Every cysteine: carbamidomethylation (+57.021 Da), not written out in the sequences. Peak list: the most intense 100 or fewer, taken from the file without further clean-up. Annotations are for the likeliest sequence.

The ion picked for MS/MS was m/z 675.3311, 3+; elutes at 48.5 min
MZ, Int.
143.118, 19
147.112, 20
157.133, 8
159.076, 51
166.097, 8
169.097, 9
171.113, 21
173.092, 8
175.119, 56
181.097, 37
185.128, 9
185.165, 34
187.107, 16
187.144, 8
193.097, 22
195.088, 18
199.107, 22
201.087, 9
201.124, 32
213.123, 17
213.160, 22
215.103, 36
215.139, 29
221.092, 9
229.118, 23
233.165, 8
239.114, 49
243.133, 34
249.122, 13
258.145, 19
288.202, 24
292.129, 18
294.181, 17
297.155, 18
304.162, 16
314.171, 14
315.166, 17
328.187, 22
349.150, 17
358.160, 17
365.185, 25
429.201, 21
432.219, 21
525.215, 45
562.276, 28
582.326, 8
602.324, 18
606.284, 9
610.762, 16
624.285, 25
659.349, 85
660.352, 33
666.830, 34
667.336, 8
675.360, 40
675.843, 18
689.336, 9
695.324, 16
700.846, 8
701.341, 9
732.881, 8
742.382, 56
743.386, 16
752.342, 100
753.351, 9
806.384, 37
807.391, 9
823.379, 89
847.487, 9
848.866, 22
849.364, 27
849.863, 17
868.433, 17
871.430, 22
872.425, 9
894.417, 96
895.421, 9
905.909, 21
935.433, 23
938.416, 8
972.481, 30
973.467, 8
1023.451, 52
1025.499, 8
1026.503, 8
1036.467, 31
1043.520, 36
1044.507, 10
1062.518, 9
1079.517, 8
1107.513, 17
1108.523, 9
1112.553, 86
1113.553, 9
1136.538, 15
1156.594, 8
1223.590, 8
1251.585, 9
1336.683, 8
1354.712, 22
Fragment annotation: b(2)+ at 159.076 | y(1)+ at 175.119 | b(3)+ at 258.145 | b(4)-H2O+ at 297.155 | y(2)+ at 304.162 | b(4)+ at 315.166 | y(3)+ at 432.219 | y(5)+ at 602.324 | b(6)+ at 606.284 | y(6)+ at 659.349 | y(6)+ 13C at 660.352 | y(13)-H2O++ at 700.846 | y(13)-NH3++ at 701.341 | y(7)-CH4SO+ at 742.382 | y(7)-CH4SO+ 13C at 743.386 | y(7)+ at 806.384 | y(7)+ 13C at 807.391 | y(8)-CH4SO+ at 871.430 | y(8)+ at 935.433 | y(9)-CH4SO+ at 972.481 | y(9)+ at 1036.467 | y(10)+ at 1107.513 | y(10)+ 13C at 1108.523 | y(11)-CH4SO+ at 1156.594
Leading candidate: SAVGYQPTLATEM[Oxidation]GGLQER 0.99
Mods: oxidation on M13
Molecular formula: C85H138N24O31S
Monoisotopic mass: 2022.9681 Da
Precursor error: +1.7 ppm
Backbone bonds with an ion: 13 of 18
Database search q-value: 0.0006
Source protein: ATP synthase subunit beta (atpB, G9FI98)
Protein positions: 278-296
Measured neutral mass: 2022.971 Da

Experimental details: This one is from Phaeocystis antarctica. For digestion, trypsin was used. Spectra were acquired on Q Exactive.